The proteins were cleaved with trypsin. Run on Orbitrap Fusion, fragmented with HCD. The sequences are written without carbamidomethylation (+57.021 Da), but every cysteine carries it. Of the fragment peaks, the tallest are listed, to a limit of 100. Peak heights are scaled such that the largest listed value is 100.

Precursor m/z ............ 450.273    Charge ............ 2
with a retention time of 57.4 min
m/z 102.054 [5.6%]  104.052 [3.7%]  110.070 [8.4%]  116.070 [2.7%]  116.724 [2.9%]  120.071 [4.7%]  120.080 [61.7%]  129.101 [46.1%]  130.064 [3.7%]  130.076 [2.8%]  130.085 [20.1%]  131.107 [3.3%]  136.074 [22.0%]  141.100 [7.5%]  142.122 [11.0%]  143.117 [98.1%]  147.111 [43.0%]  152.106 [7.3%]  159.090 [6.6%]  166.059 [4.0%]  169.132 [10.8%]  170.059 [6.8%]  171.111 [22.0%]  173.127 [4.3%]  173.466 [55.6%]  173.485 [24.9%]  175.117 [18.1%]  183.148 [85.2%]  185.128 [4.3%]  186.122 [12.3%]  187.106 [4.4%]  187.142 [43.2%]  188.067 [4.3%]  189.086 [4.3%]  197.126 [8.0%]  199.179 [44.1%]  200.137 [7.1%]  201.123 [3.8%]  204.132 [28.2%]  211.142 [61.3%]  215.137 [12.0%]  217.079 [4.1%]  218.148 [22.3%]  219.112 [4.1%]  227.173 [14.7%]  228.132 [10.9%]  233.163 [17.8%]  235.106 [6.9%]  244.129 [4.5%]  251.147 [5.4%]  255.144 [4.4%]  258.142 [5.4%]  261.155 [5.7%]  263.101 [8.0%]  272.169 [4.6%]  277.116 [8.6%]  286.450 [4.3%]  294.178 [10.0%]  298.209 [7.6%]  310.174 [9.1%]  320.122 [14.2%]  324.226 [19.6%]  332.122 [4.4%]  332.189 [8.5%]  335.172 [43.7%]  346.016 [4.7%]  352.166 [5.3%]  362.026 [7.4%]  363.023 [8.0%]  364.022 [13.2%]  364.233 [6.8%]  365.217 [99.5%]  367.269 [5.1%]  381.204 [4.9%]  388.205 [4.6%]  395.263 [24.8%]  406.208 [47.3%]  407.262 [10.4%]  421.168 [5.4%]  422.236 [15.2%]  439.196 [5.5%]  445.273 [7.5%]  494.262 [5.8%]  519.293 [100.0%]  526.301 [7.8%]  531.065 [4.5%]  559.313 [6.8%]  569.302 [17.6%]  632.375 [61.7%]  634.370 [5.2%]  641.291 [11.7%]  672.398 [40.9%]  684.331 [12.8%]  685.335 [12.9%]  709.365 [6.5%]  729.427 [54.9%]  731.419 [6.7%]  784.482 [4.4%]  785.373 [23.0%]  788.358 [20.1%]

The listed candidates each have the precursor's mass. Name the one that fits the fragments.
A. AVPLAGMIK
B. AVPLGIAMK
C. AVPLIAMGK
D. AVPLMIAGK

Answer: C

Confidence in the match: near certain
Peaks accounted for:
104.052: imm M
129.101: y1-H2O
130.085: y1-NH3
143.117: a2
147.111: y1
171.111: b2
186.122: y2-H2O
187.106: y2-NH3
204.132: y2
298.209: internal LIA
324.226: internal PLI
335.172: y3
365.217: y7++
395.263: internal PLIA
406.208: y4
519.293: y5
526.301: internal PLIAM
632.375: y6
729.427: y7